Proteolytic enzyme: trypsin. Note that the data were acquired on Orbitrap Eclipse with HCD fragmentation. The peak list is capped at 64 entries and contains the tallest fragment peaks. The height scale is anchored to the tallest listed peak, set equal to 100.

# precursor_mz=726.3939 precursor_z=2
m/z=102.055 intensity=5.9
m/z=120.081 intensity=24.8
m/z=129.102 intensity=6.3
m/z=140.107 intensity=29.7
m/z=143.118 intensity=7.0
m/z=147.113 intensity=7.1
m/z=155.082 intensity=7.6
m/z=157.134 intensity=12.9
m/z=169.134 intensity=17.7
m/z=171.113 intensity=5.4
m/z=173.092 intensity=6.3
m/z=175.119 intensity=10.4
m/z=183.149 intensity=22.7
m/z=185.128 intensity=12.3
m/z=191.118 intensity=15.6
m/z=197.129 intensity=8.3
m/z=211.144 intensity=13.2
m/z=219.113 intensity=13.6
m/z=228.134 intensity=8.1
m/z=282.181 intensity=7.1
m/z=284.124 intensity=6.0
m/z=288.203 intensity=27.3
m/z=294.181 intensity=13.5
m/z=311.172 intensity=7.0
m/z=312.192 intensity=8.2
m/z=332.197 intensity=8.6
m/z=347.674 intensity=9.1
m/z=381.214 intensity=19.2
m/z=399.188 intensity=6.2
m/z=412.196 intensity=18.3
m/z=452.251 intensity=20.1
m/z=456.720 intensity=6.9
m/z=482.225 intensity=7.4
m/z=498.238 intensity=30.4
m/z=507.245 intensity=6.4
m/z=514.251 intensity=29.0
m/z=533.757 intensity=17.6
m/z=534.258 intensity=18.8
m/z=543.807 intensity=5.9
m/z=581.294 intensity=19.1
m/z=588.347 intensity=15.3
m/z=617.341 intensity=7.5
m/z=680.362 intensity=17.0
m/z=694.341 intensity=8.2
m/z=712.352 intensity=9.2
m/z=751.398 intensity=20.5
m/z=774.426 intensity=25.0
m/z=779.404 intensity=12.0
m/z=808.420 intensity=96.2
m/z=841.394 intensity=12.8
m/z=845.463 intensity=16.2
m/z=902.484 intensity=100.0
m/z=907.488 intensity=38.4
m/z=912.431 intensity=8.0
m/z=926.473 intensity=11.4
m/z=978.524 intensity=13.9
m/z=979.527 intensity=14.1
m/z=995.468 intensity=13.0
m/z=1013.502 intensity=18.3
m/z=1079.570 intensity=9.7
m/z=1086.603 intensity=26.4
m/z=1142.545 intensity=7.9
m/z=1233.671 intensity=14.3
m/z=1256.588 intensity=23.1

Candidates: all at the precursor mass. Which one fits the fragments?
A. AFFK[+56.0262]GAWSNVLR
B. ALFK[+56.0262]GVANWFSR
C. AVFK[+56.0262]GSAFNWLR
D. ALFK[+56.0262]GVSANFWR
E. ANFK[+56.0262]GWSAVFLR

A, AFFK[+56.0262]GAWSNVLR.

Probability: 90%
Peak annotations: 902.48 y8; 288.20 y2; 1086.60 y9; 774.43 y6; 120.08 imm(F); 845.46 y7; 191.12 a2; 588.35 y5; 1233.67 y10; 219.11 b2; 175.12 y1; 617.34 y10^2+; 543.81 y9^2+